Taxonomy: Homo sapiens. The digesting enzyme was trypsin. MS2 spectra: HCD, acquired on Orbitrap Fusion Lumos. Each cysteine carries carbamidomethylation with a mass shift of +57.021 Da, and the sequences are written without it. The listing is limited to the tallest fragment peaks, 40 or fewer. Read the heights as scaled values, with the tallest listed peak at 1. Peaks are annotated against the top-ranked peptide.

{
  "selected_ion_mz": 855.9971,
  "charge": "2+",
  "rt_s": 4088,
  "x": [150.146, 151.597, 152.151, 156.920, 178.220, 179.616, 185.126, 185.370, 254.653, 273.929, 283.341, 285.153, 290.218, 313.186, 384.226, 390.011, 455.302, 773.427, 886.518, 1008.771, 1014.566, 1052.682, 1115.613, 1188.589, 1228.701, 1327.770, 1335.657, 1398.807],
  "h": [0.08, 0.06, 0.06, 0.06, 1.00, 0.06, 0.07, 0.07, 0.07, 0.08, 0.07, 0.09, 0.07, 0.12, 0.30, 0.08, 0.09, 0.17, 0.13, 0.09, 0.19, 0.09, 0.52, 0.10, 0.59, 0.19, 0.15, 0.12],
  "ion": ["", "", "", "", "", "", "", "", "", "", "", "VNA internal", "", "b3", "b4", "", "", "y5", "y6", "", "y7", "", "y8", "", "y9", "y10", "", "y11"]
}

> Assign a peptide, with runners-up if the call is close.
- VVNAVLTQIDQIK(gg)R [99%]

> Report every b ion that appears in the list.
b3 and b4.

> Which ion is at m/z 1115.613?
The m/z 1115.613 peak is y8, meaning the last 8 residues (TQIDQIKR), charge 1+.

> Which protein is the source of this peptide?
Pachytene checkpoint protein 2 homolog (TRIP13, Q15645), residues 276 to 289.

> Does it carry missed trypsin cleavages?
Zero missed sites.